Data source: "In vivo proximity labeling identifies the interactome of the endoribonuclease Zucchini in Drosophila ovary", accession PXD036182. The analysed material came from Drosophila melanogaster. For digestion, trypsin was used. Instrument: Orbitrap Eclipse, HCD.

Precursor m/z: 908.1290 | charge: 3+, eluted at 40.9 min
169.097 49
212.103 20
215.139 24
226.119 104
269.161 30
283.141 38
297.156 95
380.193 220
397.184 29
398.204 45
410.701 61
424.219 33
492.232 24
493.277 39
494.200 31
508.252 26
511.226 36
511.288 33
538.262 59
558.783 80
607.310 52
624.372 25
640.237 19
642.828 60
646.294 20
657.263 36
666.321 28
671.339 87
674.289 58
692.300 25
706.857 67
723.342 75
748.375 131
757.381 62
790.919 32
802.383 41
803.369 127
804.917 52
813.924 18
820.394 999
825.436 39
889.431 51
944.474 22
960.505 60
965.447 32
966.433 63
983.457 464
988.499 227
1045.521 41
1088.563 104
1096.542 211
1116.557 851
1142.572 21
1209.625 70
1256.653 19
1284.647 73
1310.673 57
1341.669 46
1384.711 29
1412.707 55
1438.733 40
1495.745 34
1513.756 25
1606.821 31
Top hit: AGYGPRWTVQPAGATLLYPGQNNYK
Chance of being right: 0.99
Matched intensity: 88%
Bonds covered: 15 of 24
Species: Drosophila melanogaster
Fragment annotation: 820.39 -> y7; 1116.56 -> b10; 983.46 -> y8; 988.50 -> b9; 1096.54 -> y9; 748.38 -> b15-H2O 2+; 803.37 -> y7-NH3; 1088.56 -> a10; 226.12 -> int. QP; 297.16 -> int. QPA; 671.34 -> b13 2+; 558.78 -> b10 2+; 723.34 -> y6; 1284.65 -> b12; 1209.63 -> y10; 706.86 -> b14 2+; 966.43 -> y8-NH3; 757.38 -> b15 2+; 410.70 -> y7 2+; 960.51 -> a9; 642.83 -> b12 2+; 538.26 -> y4; 674.29 -> int. PGQNNY; 1310.67 -> y11; 1412.71 -> b14; 804.92 -> b16-H2O 2+; 607.31 -> b11 2+; 889.43 -> b8; 169.10 -> int. PA; 1341.67 -> b13; 398.20 -> int. PAGAT; 1438.73 -> y13; 283.14 -> int. PGQ; 511.23 -> int. PGQNN; 1495.75 -> b15-H2O; 511.29 -> int. PAGATL; 424.22 -> y3; 1606.82 -> y15; 397.18 -> int. PGQN; 1384.71 -> a14; 666.32 -> y5; 1513.76 -> b15; 215.14 -> int. TL; 492.23 -> y8 2+; 1256.65 -> a12; 813.92 -> b16 2+